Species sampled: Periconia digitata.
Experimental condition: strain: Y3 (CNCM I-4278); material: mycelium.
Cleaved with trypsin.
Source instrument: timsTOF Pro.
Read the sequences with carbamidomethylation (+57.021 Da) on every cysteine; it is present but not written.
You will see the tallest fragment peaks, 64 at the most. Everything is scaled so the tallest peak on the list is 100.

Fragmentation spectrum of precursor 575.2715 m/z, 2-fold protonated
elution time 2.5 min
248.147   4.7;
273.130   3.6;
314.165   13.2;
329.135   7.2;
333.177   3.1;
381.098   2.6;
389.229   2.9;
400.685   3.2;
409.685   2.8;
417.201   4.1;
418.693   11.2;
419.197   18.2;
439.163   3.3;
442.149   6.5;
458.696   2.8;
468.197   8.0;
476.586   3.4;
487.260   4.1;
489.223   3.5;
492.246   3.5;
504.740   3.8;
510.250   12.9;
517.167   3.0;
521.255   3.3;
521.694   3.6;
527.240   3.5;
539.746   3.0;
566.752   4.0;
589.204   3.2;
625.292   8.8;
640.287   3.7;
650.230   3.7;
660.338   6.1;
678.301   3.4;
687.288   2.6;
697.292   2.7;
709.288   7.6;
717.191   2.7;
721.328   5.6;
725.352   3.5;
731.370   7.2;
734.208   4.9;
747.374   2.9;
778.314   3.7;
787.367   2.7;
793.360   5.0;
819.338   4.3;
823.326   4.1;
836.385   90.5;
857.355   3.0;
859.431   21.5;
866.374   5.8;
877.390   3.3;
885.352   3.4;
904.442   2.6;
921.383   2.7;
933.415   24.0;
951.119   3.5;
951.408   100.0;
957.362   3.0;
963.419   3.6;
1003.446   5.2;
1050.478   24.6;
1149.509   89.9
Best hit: VVDPNDPEHK
Probability: 99%
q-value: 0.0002
Source protein: HIG1 domain-containing protein (PDIGIT_LOCUS3996, A0A9W4XGN4)
Location: 185-194
Neutral mass: 1148.528 Da
Fragment annotation:
mz,ion
625.292,y5
836.385,y7
418.693,y7^2+
951.408,y8
1050.478,y9
314.165,b3
640.287,b6
866.374,b8
1003.446,b9
492.246,y4-18
721.328,y6-18
409.685,y7-18^2+
933.415,y8-18
566.752,precursor-17^2+